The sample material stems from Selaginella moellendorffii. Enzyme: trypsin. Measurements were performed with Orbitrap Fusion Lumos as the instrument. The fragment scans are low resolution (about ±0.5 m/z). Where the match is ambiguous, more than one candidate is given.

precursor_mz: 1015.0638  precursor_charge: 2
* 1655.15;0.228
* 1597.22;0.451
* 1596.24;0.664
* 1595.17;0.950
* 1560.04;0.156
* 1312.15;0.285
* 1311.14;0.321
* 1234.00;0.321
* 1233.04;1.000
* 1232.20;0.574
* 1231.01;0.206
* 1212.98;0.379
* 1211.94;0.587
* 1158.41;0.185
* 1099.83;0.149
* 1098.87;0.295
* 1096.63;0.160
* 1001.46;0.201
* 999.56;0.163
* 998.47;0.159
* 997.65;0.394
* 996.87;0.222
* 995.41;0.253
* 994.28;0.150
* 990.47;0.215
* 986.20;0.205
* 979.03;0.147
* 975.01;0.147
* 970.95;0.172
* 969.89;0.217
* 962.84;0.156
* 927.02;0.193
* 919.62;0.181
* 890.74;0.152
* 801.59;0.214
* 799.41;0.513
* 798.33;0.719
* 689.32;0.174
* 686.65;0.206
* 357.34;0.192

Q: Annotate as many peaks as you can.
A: y11 = 1211.94 | y11+i = 1212.98 | y12 = 1311.14 | y10 = 1098.87 | y12+i = 1312.15 | b16-H2O = 1655.15 | y9 = 969.89 | b8-NH3 = 801.59 | b12 = 1231.01 | y6 = 686.65 | y3 = 357.34 | y9+i = 970.95 | b15 = 1560.04 | y10+i = 1099.83

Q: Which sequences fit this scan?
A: GFESANLVIEAVIESIPLK
Confidence in the match: 99%
Other possibilities: -

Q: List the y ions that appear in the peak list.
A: y3, y6, y9, y10, y11 and y12.

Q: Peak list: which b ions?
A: b12 and b15.

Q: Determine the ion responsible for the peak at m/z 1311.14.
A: m/z 1311.14 is y12: the last 12 residues (VIEAVIESIPLK), charge 1+.